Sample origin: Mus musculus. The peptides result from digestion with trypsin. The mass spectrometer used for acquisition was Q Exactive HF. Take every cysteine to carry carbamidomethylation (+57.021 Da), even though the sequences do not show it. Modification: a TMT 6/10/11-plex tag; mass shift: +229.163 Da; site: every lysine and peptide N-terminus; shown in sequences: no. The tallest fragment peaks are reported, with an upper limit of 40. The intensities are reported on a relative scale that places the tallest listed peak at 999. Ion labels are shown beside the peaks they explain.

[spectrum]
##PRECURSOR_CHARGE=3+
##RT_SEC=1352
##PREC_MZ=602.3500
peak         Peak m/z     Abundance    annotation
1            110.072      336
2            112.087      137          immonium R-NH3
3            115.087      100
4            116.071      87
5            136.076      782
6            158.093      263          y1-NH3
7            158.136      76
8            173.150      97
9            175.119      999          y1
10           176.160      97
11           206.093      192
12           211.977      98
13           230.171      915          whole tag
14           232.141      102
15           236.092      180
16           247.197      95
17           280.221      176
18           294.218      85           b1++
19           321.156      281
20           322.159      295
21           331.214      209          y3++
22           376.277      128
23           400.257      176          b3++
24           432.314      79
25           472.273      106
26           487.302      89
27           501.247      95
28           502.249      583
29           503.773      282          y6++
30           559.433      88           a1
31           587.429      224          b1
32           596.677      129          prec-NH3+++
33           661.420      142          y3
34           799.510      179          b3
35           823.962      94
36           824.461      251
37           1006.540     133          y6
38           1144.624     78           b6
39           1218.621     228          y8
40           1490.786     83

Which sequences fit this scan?
KPDTEDKER (90%)

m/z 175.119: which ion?
m/z 175.119 is due to y1, that is, the last residue (R), charge 1+.